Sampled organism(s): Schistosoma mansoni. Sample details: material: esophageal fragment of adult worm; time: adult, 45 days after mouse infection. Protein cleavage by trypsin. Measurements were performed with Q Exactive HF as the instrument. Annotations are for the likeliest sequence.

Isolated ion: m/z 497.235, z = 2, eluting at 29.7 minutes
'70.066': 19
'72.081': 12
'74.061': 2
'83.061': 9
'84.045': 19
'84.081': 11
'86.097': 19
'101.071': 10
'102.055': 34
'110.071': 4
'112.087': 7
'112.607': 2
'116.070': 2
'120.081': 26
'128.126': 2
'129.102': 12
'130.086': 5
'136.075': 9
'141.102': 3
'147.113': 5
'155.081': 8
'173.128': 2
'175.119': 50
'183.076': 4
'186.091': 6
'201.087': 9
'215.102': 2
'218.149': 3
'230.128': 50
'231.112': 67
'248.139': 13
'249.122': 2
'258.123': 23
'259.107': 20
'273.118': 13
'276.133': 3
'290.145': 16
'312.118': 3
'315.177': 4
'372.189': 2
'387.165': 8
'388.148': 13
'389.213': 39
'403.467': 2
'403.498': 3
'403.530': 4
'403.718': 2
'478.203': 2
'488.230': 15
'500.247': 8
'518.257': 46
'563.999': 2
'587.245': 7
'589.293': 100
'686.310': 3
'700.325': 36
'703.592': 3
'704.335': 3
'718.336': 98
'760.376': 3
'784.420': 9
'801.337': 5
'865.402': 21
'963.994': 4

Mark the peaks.
72.081 [immonium V], 84.045 [immonium E-18], 101.071 [a1], 102.055 [immonium E], 112.087 [immonium R-17], 120.081 [immonium F], 175.119 [y1], 183.076 [internal EA-18], 201.087 [internal EA], 215.102 [internal VD], 248.139 [a2], 258.123 [b2-18], 259.107 [b2-17], 273.118 [y2-17], 276.133 [b2], 290.145 [y2], 372.189 [y3-17], 387.165 [b3-18], 388.148 [b3-17], 389.213 [y3], 488.230 [p-18^2+], 500.247 [y4-18], 518.257 [y4], 587.245 [b5-18], 589.293 [y5], 686.310 [b6-18], 700.325 [y6-18], 718.336 [y6], 801.337 [b7-18], 865.402 [y7]

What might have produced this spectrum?
QFEAEVDR - 99%

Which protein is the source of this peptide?
HATPase_c domain-containing protein (A0A5K4FAB9), residues 77 to 84 (shared; other genes: 2).